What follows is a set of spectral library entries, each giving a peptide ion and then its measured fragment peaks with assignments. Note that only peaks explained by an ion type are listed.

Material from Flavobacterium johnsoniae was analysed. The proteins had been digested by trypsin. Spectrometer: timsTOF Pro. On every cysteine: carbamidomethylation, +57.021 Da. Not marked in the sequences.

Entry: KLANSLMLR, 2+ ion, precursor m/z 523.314
Masse 313.219 Int. 25 [b3]
Masse 401.234 Int. 19 [y3-H2O]
Masse 419.240 Int. 46 [y3]
Masse 514.310 Int. 30 [precursor-H2O 2+]
Masse 515.303 Int. 85 [y4-NH3]
Masse 619.361 Int. 109 [y5]
Masse 716.369 Int. 40 [y6-NH3]
Masse 733.407 Int. 323 [y6]
Masse 787.418 Int. 63 [y7-NH3]
Masse 804.438 Int. 859 [y7]
Masse 917.521 Int. 448 [y8]
Masse 1045.618 Int. 999 [precursor]
ID confidence: 99%

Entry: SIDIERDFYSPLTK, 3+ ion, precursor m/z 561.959
Masse 316.150 Int. 15 [b3]
Masse 458.299 Int. 76 [y4]
Masse 514.266 Int. 23 [int. DIER]
Masse 545.340 Int. 23 [y5]
Masse 708.393 Int. 14 [y6]
Masse 798.918 Int. 17 [y13 2+]
Masse 1238.603 Int. 18 [y10-NH3]
Masse 1255.638 Int. 103 [y10]
Masse 1368.708 Int. 126 [y11]
Masse 1483.750 Int. 999 [y12]
ID confidence: 99%